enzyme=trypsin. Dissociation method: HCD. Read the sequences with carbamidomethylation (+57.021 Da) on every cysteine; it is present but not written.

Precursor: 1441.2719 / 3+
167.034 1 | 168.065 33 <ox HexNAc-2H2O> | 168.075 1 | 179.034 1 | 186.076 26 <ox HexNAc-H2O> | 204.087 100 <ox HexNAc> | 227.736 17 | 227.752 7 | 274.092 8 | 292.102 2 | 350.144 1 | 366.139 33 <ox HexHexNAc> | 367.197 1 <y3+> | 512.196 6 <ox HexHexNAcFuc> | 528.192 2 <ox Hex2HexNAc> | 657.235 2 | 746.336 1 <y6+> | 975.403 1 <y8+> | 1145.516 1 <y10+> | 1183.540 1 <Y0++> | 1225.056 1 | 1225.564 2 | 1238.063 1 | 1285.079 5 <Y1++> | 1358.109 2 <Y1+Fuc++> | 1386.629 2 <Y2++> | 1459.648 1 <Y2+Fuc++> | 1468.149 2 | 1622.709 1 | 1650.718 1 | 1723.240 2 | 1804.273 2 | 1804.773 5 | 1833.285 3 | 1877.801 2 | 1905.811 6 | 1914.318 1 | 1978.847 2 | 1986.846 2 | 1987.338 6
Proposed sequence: FKLDWLGNCSGLNDESYGYK, glycosylated (about 1956 Da of glycan, composition uncertain)
Conf.: 90%
Neutral mass: 4320.794 Da